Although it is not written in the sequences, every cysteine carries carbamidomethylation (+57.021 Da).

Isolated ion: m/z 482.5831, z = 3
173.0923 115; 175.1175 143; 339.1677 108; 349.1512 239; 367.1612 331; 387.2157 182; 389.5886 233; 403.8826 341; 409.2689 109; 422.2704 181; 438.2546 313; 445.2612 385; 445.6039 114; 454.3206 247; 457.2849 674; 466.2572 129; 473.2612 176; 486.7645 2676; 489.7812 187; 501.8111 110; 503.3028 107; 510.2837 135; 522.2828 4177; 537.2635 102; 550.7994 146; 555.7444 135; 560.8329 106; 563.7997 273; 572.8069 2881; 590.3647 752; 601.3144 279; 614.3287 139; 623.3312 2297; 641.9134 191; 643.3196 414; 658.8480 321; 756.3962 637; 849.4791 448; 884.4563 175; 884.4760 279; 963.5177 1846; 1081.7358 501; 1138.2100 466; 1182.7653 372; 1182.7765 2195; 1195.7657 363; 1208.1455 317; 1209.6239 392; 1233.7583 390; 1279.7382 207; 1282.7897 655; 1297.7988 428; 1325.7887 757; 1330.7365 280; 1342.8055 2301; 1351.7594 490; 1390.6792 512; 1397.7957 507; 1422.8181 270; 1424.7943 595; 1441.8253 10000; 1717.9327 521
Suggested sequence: EATTAAQIAERER [99%]
Elemental formula: C58H100N20O23
Share of listed intensity explained: 32%
Cleavages seen: 7 of 12
From protein: Uncharacterized protein (PHYPA_023596, A9SRQ5)
Location: 184-196
Taxon: Physcomitrium patens
Stretches of unproven order: A6-Q7, I8-E12
Peak labels: 173.0923 [a2] | 175.1175 [y1] | 387.2157 [y6 2+] | 486.7645 [y8 2+] | 522.2828 [y9 2+] | 563.7997 [y10-H2O 2+] | 572.8069 [y10 2+] | 614.3287 [y11-H2O 2+] | 623.3312 [y11 2+] | 643.3196 [y5-NH3] | 658.8480 [y12 2+] | 756.3962 [y6-NH3] | 884.4563 [y7-NH3]

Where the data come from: The sample under study is from Physcomitrium patens. Protease for the digest: trypsin. Measured on LTQ Orbitrap Velos.